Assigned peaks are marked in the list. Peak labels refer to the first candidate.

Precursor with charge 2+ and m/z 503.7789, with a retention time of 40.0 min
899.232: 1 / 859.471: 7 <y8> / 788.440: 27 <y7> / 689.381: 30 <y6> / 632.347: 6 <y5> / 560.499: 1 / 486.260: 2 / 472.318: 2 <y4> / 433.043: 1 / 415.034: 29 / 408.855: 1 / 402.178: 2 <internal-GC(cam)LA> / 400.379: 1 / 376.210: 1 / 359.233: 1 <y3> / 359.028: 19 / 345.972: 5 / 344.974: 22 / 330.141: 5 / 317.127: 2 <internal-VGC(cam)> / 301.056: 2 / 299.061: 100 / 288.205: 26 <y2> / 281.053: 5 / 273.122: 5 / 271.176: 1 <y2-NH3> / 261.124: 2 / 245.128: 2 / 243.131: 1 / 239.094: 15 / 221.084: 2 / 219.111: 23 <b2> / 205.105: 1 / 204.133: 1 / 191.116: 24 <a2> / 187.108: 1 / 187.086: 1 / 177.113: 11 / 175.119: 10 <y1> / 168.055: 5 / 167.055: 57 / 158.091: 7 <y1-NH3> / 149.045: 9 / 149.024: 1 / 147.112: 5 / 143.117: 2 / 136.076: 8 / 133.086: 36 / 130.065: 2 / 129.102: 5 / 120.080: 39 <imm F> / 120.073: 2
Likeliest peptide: FAVGC(cam)LAIR (0.99)
Mods: carbamidomethylation on C5
Explained intensity: 36%
Bonds covered: 8 of 8
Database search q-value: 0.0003
Protein match: 5'-nucleotidase YutF (yutF, O32125)

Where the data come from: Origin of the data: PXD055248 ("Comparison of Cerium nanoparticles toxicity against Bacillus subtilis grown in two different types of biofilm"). Species sampled: Bacillus subtilis. enzyme=trypsin. Tandem mass spectra were obtained on Q Exactive.